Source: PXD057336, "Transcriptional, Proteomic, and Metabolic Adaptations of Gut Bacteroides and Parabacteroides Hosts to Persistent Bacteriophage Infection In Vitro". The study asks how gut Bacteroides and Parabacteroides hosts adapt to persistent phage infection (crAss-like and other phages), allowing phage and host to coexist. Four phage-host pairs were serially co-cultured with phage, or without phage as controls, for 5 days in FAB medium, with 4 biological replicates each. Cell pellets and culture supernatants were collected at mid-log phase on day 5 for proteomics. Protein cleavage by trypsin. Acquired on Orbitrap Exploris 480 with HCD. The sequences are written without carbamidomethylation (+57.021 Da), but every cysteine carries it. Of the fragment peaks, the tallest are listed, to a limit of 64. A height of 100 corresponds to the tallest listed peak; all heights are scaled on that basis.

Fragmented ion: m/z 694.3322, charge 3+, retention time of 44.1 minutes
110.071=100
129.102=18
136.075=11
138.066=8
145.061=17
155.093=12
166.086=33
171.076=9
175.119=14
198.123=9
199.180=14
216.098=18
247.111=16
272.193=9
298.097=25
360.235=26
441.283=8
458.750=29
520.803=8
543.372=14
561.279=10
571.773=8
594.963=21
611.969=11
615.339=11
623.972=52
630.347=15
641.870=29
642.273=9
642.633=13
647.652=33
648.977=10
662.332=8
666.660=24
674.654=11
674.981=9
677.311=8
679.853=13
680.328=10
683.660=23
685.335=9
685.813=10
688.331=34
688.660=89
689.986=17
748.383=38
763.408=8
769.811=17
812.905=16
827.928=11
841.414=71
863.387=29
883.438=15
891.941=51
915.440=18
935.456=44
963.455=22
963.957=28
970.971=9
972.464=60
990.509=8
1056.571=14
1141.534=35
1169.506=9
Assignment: HCEENEIERPEDLRVR (prob. 99%)
Chemical formula: C84H137N29O31S
Error: -0.4 ppm
Share of listed intensity explained: 35%
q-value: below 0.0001
Precursor neutral mass: 2079.975 Da
Residues whose order the peaks leave open: N5-E6, I7-E8, R9-D12, L13-V15
Annotated peaks: y1 = 175.119; y4 = 543.372; y4^2 = 272.193; y8^2 = 520.803; y10^2 = 641.870; y12^2 = 763.408; y13^2 = 827.928; y15^2 = 972.464; b2 = 298.097; b12^2 = 769.811; y14-H2O^2 = 883.438; y15-H2O^2 = 963.455; y15-NH3^2 = 963.957; prec-H2O^3 = 688.331; prec-NH3^3 = 688.660; imm H = 110.071